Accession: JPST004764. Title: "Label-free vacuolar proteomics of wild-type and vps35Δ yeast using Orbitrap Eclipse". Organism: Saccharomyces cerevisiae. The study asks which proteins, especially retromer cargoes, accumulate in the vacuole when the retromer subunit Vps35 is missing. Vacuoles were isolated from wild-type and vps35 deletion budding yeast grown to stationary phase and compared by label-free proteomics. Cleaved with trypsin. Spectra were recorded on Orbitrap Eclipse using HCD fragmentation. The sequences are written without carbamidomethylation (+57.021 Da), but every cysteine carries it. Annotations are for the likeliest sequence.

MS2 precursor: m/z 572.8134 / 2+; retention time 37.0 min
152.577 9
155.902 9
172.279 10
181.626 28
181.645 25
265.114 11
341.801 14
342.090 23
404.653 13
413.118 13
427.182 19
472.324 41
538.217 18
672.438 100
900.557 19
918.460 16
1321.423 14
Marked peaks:
mz,ion
342.090,b(3)-H2O
472.324,y(4)
672.438,y(6)
900.557,y(8)
Rank 1: EDDITVVVVR
Conf.: good, 90%
Alternative assignments: n/a
Mods: none | Bond coverage: 3 of 9 | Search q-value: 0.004 | Protein: Protein phosphatase 2C homolog 7, mitochondrial (PTC7, P38797) | Location: 332-341